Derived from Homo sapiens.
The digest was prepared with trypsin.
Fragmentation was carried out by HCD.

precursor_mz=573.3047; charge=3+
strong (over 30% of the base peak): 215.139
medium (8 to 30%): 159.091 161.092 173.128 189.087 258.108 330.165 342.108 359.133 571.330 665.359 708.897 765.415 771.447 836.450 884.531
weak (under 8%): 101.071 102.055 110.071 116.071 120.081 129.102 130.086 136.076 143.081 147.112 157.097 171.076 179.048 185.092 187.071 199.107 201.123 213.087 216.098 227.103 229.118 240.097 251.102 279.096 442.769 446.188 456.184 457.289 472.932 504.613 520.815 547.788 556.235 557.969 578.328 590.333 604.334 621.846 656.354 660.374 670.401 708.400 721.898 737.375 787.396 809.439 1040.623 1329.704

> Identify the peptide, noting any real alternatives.
TSSLSSDGVLTVNGPRK
Assignment confidence: firm
Not ruled out: none close

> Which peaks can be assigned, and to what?
y1 147.112 | y4 457.289 | y5 571.330 | y6 670.401 | y7 771.447 | y8 884.531 | y8++ 442.769 | y10 1040.623 | y10++ 520.815 | y11++ 578.328 | y12++ 621.846 | y13 1329.704 | y13++ 665.359 | y14++ 721.898 | y15++ 765.415 | b2 189.087 | y1-H2O 129.102 | y1-NH3 130.086 | y13-H2O++ 656.354 | b2-H2O 171.076 | b3-H2O 258.108 | a2 161.092